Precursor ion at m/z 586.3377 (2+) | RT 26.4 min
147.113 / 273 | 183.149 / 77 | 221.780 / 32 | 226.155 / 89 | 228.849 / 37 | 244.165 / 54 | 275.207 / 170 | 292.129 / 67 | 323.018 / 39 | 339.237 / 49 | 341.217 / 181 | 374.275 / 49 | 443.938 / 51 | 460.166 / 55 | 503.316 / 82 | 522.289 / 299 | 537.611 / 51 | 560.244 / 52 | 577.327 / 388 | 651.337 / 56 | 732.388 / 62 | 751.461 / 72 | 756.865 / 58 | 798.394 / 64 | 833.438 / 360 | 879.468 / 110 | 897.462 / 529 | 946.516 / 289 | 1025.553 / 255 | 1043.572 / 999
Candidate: KPITNDEVKK
Estimated probability: 99%
Modified residues: none | Chemical formula: C51H90N14O17 | Calculated monoisotopic mass: 1170.6608 Da | Order not fixed by the main ion series: N5-D6
Fragment ions:
147.11: y1
226.16: b2
275.21: y2
339.24: b3
374.28: y3
460.17: internal TNDE
503.32: y4
522.29: y9(2+)
577.33: p-H2O(2+)
651.34: b6-H2O
732.39: y6
798.39: b7
833.44: y7
897.46: b8
946.52: y8
1025.55: b9
1043.57: y9

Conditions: The sample was obtained from Arabidopsis thaliana. The study maps the protein interaction landscape of the plant SnRK1 kinase complex in Arabidopsis. This part holds affinity purification–mass spectrometry runs of GSrhino-tagged SnRK1 subunits and interactors, expressed in cell cultures or seedlings, with some experiments using DSP cross-linking or digitonin. The peptides result from digestion with trypsin.